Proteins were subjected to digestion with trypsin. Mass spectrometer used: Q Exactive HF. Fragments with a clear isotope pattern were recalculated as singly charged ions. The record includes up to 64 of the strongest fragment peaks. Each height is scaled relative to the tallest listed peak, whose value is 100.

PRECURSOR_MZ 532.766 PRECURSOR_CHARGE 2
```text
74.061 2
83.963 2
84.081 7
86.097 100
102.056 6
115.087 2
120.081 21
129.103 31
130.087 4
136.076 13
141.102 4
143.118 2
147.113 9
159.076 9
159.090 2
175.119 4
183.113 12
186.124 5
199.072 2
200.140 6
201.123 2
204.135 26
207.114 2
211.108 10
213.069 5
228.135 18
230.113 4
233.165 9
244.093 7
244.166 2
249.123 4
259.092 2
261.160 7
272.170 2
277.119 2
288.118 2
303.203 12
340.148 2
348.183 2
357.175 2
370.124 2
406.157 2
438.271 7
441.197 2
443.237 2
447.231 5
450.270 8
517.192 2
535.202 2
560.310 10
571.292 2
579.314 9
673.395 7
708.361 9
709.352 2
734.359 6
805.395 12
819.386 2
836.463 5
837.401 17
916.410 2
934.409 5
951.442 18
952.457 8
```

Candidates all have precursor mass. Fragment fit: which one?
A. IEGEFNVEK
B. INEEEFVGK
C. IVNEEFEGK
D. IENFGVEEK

Answer: B (INEEEFVGK). b and y ions with a match: 2 for A, 10 for B, 3 for C and 4 for D.

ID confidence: 99%
Identified fragments: immonium L/I at 86.097, y1-H2O+ at 129.103, y2+ at 204.135, immonium F at 120.081, b2+ at 228.135, y8+ at 951.442, y7+ at 837.401, y3+ at 303.203, b2-NH3+ at 211.108, y5+ at 579.314, y6+ at 708.361, y1+ at 147.113, y4+ at 450.270, immonium K-NH3 at 84.081, int(NE) at 244.093, immonium E at 102.056, a2+ at 200.140, y2-H2O+ at 186.124, y8-NH3+ at 934.409, int(EF-CO) at 249.123, y1-NH3+ at 130.087, int(EEEF) at 535.202, int(EF) at 277.119, y7-H2O+ at 819.386, b3-NH3+ at 340.148, b3+ at 357.175, int(EE) at 259.092